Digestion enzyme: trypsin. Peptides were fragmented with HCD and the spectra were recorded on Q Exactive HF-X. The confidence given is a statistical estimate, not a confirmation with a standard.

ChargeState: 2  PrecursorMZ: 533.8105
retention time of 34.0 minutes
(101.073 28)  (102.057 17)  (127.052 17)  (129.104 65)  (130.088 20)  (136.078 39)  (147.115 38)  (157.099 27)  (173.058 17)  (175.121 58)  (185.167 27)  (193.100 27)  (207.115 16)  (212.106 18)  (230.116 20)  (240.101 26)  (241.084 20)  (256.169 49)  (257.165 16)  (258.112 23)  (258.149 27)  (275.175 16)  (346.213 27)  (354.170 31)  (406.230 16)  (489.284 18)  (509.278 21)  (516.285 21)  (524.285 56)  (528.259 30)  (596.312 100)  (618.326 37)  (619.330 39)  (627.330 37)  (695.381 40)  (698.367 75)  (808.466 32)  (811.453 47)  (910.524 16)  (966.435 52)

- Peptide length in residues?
  Number of residues: 10.

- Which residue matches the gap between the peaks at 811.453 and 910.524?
  A difference of 99.071 is observed; it matches valine (V), residue mass 99.068.

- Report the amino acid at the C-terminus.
  Arginine (R).

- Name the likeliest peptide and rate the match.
  GVVLAVTHDR
P(correct): 99%

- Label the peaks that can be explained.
  698.367 = y6; 129.104 = a2; 175.121 = y1; 256.169 = b3; 811.453 = y7; 627.330 = y5; 528.259 = y4; 157.099 = b2; 406.230 = y7^2; 910.524 = y8
Probably mixed in: QELVSYAQK (2+), giving 147.115 = y1; 258.112 = b2; 275.175 = y2; 346.213 = y3; 509.278 = y4; 596.312 = y5; 695.381 = y6; 808.466 = y7